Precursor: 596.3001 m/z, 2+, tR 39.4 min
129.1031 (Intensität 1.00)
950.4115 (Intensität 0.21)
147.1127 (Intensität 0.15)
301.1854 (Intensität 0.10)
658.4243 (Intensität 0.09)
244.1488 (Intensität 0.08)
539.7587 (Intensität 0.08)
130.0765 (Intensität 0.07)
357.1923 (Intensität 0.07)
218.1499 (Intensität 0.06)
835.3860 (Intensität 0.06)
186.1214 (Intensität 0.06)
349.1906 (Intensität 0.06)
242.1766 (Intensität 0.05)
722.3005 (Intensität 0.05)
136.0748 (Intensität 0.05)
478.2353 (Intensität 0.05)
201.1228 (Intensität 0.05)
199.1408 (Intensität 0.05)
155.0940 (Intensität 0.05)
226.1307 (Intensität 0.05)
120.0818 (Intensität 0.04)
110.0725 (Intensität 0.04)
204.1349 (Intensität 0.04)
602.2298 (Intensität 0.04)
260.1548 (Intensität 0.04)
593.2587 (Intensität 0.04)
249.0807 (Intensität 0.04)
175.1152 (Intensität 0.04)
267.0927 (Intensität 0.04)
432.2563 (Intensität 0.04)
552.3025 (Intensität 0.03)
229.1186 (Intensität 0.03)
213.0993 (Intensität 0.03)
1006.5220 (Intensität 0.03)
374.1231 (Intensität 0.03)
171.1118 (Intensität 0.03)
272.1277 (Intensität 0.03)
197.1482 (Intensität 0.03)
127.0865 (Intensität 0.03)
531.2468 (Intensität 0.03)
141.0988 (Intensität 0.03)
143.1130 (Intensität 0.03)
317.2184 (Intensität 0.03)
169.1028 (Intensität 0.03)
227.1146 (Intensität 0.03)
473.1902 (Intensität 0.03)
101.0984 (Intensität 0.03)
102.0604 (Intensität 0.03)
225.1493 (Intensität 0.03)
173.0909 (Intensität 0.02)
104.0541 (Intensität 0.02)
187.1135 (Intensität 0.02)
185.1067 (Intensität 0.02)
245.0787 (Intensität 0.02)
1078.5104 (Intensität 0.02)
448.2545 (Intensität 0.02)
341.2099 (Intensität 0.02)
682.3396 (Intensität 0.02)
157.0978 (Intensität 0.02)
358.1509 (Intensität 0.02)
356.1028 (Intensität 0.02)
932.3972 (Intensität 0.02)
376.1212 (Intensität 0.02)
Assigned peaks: 104.0541 is immonium M, 129.1031 is y1-H2O, 147.1127 is y1, 201.1228 is y2-NH3, 218.1499 is y2, 349.1906 is y3, 473.1902 is internal-DIED, 478.2353 is y4, 531.2468 is y9-NH3²⁺, 539.7587 is y9²⁺, 593.2587 is y5, 722.3005 is y6, 835.3860 is y7, 932.3972 is y8-H2O, 950.4115 is y8, 1078.5104 is y9
Top candidate: IKDIEDEMAK, firm, 99%
Modified residues: none
Elemental formula: C50H86N12O19S
Theoretical neutral mass: 1190.5853 Da
Precursor mass error: +0.3 ppm
Intensity explained: 51%
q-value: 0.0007
Protein's organism: Solanum tuberosum
Measured neutral mass: 1190.586 Da
Residues the ladder does not order: none

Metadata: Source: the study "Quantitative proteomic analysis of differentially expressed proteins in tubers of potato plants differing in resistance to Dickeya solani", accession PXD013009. Species of origin: Solanum tuberosum. Recorded for this sample: material: tuber tissue. The digesting enzyme was trypsin. The spectra were recorded on Q Exactive.